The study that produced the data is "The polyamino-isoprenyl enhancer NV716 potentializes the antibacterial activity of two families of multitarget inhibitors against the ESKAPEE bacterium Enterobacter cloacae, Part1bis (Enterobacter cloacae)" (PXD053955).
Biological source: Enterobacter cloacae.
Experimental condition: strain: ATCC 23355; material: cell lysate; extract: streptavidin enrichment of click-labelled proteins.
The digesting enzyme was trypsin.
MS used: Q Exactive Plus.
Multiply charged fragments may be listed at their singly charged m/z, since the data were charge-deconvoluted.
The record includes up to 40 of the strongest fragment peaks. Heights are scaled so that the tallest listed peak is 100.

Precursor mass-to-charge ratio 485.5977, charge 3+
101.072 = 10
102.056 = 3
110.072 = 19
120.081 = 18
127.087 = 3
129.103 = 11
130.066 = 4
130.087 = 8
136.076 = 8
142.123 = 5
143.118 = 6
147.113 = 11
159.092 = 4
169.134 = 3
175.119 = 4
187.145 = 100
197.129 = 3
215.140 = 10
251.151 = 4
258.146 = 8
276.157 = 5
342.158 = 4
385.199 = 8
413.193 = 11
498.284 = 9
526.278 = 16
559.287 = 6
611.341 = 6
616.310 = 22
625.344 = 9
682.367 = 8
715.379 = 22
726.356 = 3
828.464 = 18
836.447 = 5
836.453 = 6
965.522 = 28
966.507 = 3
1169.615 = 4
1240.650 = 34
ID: TIAGFHLVGPWEK (firm, 99%)
Modifications: none
Calculated monoisotopic mass: 1453.7718 Da
Mass error: -0.4 ppm
Cleavages seen: 9 of 12
Taxon: Enterobacter cloacae
Order not shown by the fragments: T1-I2, G4-F5, P10-W11
Annotation: 147.113 -> y1; 276.157 -> y2; 559.287 -> y4; 616.310 -> y5; 715.379 -> y6; 828.464 -> y7; 965.522 -> y8; 1169.615 -> y10; 1240.650 -> y11; 215.140 -> b2; 129.103 -> y1-H2O; 130.087 -> y1-NH3; 258.146 -> y2-H2O; 197.129 -> b2-H2O; 187.145 -> a2; 251.151 -> int(HL); 342.158 -> int(GFH); 413.193 -> int(AGFH); 102.056 -> immonium E; 110.072 -> immonium H; 120.081 -> immonium F; 159.092 -> immonium W